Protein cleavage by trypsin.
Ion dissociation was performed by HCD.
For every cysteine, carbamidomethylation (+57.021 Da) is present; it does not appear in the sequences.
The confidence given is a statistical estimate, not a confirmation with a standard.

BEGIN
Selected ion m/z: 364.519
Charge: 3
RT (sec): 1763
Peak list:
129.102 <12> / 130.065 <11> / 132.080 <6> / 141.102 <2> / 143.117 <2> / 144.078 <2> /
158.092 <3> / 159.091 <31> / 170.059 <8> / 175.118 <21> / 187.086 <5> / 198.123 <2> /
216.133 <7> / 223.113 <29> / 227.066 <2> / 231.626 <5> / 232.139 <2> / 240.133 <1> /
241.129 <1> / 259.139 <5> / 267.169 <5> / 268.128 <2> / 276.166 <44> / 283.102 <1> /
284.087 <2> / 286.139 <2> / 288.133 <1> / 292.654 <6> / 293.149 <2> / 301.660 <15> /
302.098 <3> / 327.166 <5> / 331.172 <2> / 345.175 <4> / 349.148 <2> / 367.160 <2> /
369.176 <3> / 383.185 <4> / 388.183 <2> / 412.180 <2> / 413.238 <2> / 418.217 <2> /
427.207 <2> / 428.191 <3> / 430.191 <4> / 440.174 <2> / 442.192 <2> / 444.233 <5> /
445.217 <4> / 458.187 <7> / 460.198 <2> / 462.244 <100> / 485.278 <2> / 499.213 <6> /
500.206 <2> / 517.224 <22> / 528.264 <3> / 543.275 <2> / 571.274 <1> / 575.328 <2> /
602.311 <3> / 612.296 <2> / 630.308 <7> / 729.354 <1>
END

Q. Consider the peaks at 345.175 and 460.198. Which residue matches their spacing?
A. Observed difference: 115.023. Matching residue: aspartate (D). Residue mass: 115.027.

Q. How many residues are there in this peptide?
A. Length: 9 residues.

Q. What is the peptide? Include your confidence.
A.
  SKEDGLWTR (prob. 0.98)

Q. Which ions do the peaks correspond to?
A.
- 175.12: y(1)+
- 276.17: y(2)+
- 462.24: y(3)+
- 231.63: y(3)++
- 575.33: y(4)+
- 216.13: b(2)+
- 345.18: b(3)+
- 460.20: b(4)+
- 517.22: b(5)+
- 630.31: b(6)+
- 158.09: y(1)-NH3+
- 259.14: y(2)-NH3+
- 444.23: y(3)-H2O+
- 445.22: y(3)-NH3+
- 223.11: y(3)-NH3++
- 198.12: b(2)-H2O+
- 327.17: b(3)-H2O+
- 442.19: b(4)-H2O+
- 499.21: b(5)-H2O+
- 612.30: b(6)-H2O+
- 602.31: a(6)+
- 284.09: internal-EDG-H2O
- 286.14: internal-DGL
- 288.13: internal-WT
- 302.10: internal-EDG
- 430.19: internal-KEDG
- 159.09: imm. W

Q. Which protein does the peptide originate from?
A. LBH domain-containing protein 1 (LBHD1, Q9BQE6), residues 8 to 16.

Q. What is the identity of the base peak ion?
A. The identity of the m/z 462.244 peak is y(3)+: the last 3 residues (WTR), charge 1+.